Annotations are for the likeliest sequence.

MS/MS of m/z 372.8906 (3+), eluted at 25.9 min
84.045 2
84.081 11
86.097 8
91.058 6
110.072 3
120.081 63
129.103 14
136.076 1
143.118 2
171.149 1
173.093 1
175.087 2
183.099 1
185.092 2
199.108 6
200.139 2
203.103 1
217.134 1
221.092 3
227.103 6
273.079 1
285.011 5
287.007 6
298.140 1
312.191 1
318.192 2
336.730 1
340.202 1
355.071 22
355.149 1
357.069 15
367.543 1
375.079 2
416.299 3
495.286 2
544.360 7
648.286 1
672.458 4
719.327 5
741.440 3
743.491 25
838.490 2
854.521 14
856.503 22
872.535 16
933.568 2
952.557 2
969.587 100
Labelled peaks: y3 416.30, y4 544.36, y5 672.46, y5(2+) 336.73, y6 743.49, y7 872.54, y8 969.59, y3-NH3(2+) 200.14, y7-H2O 854.52, y8-NH3 952.56, a2 217.13, internal PE-CO 199.11, internal PE 227.10, internal PEA 298.14, imm. E-H2O 84.05, imm. K-NH3 84.08, imm. L/I 86.10, imm. F 120.08
Best hit: FPEAKQKRL - 99%
Elemental formula: C51H85N15O13
Calculated mass: 1115.6451 Da
Precursor error: +4.3 ppm
Bond coverage: 6 of 8
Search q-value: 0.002
Measured neutral mass: 1115.650 Da

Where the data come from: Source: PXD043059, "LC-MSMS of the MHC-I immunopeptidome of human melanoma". Taxonomy: Homo sapiens. Recorded for this sample: extract: MHC class I immunoprecipitated peptides. The spectra come from peptides that were not subjected to protease digestion. Acquisition was done on orbitrap.